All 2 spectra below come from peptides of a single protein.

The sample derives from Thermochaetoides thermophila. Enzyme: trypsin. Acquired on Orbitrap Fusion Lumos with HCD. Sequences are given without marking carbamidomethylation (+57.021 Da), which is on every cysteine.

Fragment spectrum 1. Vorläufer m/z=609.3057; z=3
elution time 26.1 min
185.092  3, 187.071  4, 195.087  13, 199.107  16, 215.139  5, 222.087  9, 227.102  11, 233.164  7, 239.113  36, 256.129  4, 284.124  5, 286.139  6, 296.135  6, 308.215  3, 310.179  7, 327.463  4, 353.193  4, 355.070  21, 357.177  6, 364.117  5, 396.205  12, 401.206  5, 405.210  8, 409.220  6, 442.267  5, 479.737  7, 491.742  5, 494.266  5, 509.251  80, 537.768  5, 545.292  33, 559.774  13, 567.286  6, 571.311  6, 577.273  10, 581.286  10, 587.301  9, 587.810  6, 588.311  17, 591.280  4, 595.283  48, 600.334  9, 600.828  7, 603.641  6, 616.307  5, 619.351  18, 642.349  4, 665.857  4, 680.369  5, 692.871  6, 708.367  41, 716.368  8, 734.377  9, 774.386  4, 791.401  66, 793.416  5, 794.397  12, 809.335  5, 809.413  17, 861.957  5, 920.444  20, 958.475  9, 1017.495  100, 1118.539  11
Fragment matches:
- y9, 1017.495
- y9^2, 509.251
- y7, 791.401
- b6, 595.283
- b7, 708.367
- b2, 239.113
- y8, 920.444
- y5, 619.351
- b8, 809.413
- internal TP, 199.107
- y10^2, 559.774
- internal HG, 195.087
- y7^2, 396.205
- y15^2, 794.397
- y10, 1118.539
- internal PE, 227.102
- b6-H2O, 577.273
- y6, 734.377
- y6-H2O, 716.368
- b8^2, 405.210
- y5^2, 310.179
- internal GLDA, 357.177
- b3, 296.135
- b4, 409.220
- internal GLD, 286.139
- a6, 567.286
- a7, 680.369
- internal IT, 215.139
- internal DAIT, 401.206
- internal PEG, 284.124
- b11-H2O^2, 537.768
- internal DA, 187.071
Ranking:
1. THGLDAITPEGDTTNKR	near certain

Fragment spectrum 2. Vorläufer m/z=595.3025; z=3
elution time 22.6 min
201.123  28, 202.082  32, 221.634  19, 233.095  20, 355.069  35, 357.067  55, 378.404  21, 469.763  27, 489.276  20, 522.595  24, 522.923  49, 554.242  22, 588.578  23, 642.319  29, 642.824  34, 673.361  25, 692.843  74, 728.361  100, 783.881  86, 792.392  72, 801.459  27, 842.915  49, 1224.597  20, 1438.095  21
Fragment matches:
- y12^2, 728.361
- y13-NH3^2, 783.881
- y11^2, 692.843
- y13^2, 792.392
- y14^2, 842.915
- y10^2 isotope, 642.824
- y10^2, 642.319
- b2, 201.123
- y7^2, 469.763
- y6, 801.459
- y5, 673.361
Ranking:
1. VTQATSEEHKLEQQR	near certain

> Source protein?
Structural maintenance of chromosomes protein (CTHT_0026200, G0S6B9, Chaetomium thermophilum).

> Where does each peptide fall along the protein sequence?
THGLDAITPEGDTTNKR (637-653), VTQATSEEHKLEQQR (702-716).

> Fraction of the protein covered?
The peptides cover 32 of the 1207 residues, i.e. 3%.